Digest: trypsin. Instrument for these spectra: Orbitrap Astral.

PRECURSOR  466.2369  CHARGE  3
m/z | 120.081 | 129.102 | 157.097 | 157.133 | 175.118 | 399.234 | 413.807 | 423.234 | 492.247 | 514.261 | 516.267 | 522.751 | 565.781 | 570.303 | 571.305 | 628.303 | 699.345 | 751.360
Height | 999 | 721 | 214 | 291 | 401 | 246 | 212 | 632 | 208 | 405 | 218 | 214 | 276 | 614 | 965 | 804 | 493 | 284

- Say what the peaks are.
  175.118 → y1
423.234 → y3
570.303 → y4
399.234 → b3
514.261 → b4
628.303 → b5
699.345 → b6
120.081 → imm(F)

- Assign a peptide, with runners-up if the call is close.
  {"RELDNAQFFTR": "firm, 99%"}

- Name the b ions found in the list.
  b3, b4, b5 and b6.